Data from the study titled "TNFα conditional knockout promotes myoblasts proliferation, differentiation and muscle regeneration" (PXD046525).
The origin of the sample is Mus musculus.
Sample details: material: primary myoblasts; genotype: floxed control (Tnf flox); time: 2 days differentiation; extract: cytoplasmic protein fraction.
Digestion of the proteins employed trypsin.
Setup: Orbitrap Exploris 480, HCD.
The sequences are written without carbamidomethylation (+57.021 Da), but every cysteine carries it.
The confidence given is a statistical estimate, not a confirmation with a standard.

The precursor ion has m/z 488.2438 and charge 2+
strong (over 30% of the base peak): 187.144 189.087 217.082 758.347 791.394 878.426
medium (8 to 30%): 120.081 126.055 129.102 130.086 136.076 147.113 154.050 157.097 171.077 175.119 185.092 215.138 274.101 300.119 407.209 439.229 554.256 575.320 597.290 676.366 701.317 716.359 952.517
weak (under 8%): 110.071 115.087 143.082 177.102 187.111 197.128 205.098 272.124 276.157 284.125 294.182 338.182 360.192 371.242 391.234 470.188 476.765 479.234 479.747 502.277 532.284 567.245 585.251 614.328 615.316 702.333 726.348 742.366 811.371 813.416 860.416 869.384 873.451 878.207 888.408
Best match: PSDTSPPFK (0.99)
Precursor error: +2.2 ppm; Backbone bonds with an ion: 7 of 8; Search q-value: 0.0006; Source protein: Cytosolic phospholipase A2 (Pla2g4a, P47713); Location: 579-587; Species: Mus musculus; Observed mass: 974.473 Da
Marked peaks:
147.11 y1
294.18 y2
391.23 y3
575.32 y5
676.37 y6
791.39 y7
878.43 y8
185.09 b2
300.12 b3
585.25 b6
129.10 y1-H2O
130.09 y1-NH3
860.42 y8-H2O
470.19 b5-H2O
567.25 b6-H2O
157.10 a2
272.12 a3
479.23 p-H2O(2+)
120.08 imm(F)